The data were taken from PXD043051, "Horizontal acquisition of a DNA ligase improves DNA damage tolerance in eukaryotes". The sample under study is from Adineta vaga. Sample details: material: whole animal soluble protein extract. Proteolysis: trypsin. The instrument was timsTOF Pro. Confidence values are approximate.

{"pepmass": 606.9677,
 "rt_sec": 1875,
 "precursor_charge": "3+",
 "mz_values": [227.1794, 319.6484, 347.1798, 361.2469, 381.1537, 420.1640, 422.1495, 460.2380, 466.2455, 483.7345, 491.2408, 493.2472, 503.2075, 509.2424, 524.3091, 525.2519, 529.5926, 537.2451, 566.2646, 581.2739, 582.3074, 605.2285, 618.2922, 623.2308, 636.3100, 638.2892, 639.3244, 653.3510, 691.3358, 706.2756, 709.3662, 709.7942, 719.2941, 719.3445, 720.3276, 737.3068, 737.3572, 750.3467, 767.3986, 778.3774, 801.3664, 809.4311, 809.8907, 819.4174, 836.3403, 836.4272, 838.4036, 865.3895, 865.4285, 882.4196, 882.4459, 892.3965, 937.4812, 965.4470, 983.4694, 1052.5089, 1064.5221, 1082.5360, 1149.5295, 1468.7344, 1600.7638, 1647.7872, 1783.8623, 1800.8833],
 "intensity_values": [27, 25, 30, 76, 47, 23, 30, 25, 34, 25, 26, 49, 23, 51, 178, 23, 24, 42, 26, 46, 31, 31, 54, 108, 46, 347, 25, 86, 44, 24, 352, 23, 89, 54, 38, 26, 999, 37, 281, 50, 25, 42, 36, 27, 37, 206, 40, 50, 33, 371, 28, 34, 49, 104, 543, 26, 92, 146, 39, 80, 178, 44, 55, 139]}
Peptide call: TVQHDGVVTDNEYLTK
Est. probability: 0.99
Formula: C78H123N21O29
Error: +0.9 ppm
Bond coverage: 11 of 15
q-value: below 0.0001
Protein: Uncharacterized protein (EDS130_LOCUS33026, A0A816DCQ5)
Position in protein: 202-217
Measured neutral mass: 1817.881 Da
Order not fixed by the main ion series: T1-V2, Q3-H4, L14-K16
Peak assignments:
737.36,b7
983.47,y8
882.42,y7
709.37,a7
638.29,b6
767.40,y6
836.43,b8
524.31,y4
1600.76,y14-H2O
1082.54,y9
965.45,y8-H2O
1064.52,y9-H2O
653.35,y5
361.25,y3
719.34,b7-H2O
865.39,y7-NH3
937.48,b9
381.15,int. QHD
581.27,b5
1149.53,b11-NH3
720.33,b7-NH3
809.89,y14^2+
466.25,b4
582.31,y10-H2O^2+
1052.51,b10
460.24,b9-H2O^2+
319.65,b6^2+
801.37,y14-NH3^2+